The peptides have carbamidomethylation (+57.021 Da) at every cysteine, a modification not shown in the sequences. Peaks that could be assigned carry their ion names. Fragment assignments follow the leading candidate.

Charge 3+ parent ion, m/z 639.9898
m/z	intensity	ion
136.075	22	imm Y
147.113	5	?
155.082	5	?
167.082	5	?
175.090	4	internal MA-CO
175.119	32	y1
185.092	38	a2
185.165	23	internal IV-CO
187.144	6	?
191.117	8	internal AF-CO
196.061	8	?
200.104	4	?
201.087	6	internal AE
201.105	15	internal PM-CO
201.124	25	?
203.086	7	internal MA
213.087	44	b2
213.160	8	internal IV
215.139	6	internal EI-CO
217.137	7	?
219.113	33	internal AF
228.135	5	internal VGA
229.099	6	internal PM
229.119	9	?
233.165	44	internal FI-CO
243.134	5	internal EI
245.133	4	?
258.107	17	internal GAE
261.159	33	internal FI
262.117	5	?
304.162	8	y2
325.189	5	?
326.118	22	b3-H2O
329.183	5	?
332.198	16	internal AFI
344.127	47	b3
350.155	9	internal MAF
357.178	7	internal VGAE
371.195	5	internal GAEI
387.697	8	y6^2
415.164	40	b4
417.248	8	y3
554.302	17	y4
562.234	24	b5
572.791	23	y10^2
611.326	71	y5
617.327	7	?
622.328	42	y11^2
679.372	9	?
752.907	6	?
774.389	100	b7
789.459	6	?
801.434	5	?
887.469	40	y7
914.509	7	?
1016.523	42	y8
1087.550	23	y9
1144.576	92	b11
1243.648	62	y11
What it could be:
* DPMAFIVGAEIYGHLER: high
Formula: C87H132N22O25S
Calculated mass: 1916.9455 Da
Precursor error: +1.1 ppm
Matched intensity: 89%
Bond coverage: 15 of 16
Order not shown by the fragments: D1-P2

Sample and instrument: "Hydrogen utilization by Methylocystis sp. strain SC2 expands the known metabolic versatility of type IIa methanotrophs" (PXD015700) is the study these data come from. Organism of origin: Methylocystis hydrogenophila. The proteins had been digested by trypsin. The instrument in this experiment was Q Exactive.